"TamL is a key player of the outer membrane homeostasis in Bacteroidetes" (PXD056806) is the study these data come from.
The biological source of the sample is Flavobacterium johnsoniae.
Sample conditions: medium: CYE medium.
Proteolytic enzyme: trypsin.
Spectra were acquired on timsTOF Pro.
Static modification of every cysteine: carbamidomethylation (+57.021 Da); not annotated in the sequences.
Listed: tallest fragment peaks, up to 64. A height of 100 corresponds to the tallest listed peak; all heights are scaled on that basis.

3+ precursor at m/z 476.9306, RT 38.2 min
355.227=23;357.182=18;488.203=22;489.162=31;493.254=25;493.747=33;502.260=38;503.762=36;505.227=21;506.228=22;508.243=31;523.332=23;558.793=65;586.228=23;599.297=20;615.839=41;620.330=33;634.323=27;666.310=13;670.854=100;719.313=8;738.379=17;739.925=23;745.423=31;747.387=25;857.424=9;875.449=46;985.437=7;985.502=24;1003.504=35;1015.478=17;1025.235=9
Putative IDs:
1. AQILQEIKDNEK [90%]
Molecular formula: C61H105N17O22 | Precursor error: +5.6 ppm | Share of listed intensity explained: 47% | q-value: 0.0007 | Source protein: Septal ring factor EnvC, activator of murein hydrolases AmiA and AmiB (SAMN05444388_101879, A0A1M5HIX9) | Position in protein: 32-43 | Organism: Flavobacterium johnsoniae | Measured neutral mass: 1427.770 Da | Order taken from the database: A1-I3, E6-K8, D9-K12
Fragment matches:
* 488.203 = y4-NH3+
* 493.254 = y8-H2O++
* 493.747 = y8-NH3++
* 502.260 = y8++
* 505.227 = y4+
* 558.793 = y9++
* 670.854 = y11-NH3++
* 857.424 = y7-H2O+
* 875.449 = y7+
* 985.502 = y8-H2O+
* 1003.504 = y8+